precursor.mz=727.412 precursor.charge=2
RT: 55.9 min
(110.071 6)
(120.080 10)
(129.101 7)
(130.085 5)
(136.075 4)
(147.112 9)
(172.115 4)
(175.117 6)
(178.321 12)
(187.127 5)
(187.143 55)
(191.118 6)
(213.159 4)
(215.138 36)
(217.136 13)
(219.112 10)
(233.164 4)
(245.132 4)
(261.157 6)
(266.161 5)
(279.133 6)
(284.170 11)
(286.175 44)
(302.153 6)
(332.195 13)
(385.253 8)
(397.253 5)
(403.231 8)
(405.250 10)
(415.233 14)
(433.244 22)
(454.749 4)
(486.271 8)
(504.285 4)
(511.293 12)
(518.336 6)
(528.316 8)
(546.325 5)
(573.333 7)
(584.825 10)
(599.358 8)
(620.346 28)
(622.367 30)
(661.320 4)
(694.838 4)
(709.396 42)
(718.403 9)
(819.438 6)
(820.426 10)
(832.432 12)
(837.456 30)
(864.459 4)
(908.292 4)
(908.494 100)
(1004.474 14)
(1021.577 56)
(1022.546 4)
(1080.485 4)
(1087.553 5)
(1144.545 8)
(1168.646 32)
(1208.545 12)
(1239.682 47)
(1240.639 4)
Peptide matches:
1) TIAFLAQSPQLHK [99%]
Mods: none; Molecular formula: C67H108N18O18; Explained intensity: 81%; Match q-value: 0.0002; Order taken from the database: T1-I2, P9-Q10
Assignments:
* 110.071 = Imm-H
* 120.080 = Imm-F
* 129.101 = y1-H2O
* 130.085 = y1-NH3
* 147.112 = y1
* 187.143 = a2
* 191.118 = int(AF-CO)
* 215.138 = b2
* 219.112 = int(AF)
* 233.164 = int(FL-CO)
* 261.157 = int(FL)
* 266.161 = y2-H2O
* 284.170 = y2
* 286.175 = b3
* 332.195 = int(IAF)
* 397.253 = y3
* 403.231 = int(AFLA)
* 405.250 = a4
* 415.233 = b4-H2O
* 433.244 = b4
* 454.749 = y8^2+
* 511.293 = y9^2+
* 518.336 = a5
* 528.316 = b5-H2O
* 546.325 = b5
* 584.825 = y10^2+
* 599.358 = b6-H2O
* 620.346 = y11^2+
* 622.367 = y5
* 709.396 = y6
* 718.403 = precursor-H2O^2+
* 819.438 = y7-H2O
* 820.426 = y7-NH3
* 837.456 = y7
* 908.494 = y8
* 1021.577 = y9
* 1168.646 = y10
* 1239.682 = y11

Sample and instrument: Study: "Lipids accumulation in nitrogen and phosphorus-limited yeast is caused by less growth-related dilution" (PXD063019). The study covers Yarrowia lipolytica and Rhodotorula toruloides. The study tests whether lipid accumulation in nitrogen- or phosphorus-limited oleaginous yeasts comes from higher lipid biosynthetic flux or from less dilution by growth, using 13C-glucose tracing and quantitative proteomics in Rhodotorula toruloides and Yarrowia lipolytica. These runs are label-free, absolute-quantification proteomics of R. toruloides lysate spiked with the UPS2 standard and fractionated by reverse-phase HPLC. Experimental condition: strain: IFO0880; material: cells; method: label-free data-dependent acquisition, Orbitrap Fusion Lumos. Protease: trypsin. The peptide ions were fragmented by HCD.